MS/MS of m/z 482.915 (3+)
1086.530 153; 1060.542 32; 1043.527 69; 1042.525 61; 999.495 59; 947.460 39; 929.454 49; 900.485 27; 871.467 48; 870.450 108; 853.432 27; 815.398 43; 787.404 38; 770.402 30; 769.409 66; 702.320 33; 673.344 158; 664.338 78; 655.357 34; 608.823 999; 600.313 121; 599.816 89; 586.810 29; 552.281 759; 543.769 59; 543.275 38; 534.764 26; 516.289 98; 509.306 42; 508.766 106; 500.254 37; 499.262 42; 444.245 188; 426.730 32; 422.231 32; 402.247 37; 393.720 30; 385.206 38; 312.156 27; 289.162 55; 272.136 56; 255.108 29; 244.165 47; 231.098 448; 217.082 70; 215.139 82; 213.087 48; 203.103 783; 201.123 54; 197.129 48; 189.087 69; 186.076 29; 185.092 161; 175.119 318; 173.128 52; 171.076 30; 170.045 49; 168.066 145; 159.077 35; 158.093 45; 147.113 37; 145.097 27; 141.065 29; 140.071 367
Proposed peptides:
1. TEISETNRNINR - 0.99
Calculated monoisotopic mass: 1445.7223 Da
Share of listed intensity explained: 75%
Cleavages seen: 10 of 11
Protein's organism: Equus caballus
Observed mass: 1445.723 Da
Order not shown by the fragments: N7-R8
Peak labels:
- y(1)-NH3+, 158.093
- internal IS-CO, 173.128
- y(1)+, 175.119
- internal SE-CO, 189.087
- internal IS, 201.123
- a(2)+, 203.103
- b(2)-H2O+, 213.087
- internal SE, 217.082
- b(2)+, 231.098
- y(2)-NH3+, 272.136
- y(2)+, 289.162
- y(6)-NH3++, 385.206
- y(6)++, 393.720
- y(3)+, 402.247
- y(7)++, 444.245
- y(4)-NH3+, 499.262
- y(8)-NH3++, 500.254
- y(8)++, 508.766
- y(4)+, 516.289
- y(9)-H2O++, 543.275
- y(9)-NH3++, 543.769
- y(9)++, 552.281
- y(10)-H2O++, 599.816
- y(10)-NH3++, 600.313
- y(10)++, 608.823
- y(5)-NH3+, 655.357
- y(11)-H2O++, 664.338
- y(11)++, 673.344
- y(6)-NH3+, 769.409
- y(7)-NH3+, 870.450
- y(8)-NH3+, 999.495
- y(9)-NH3+, 1086.530

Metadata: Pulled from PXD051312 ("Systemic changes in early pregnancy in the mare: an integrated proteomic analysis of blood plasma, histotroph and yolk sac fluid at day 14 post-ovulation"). This one is from Equus caballus. Protease for the digest: trypsin. The method of fragmentation was HCD.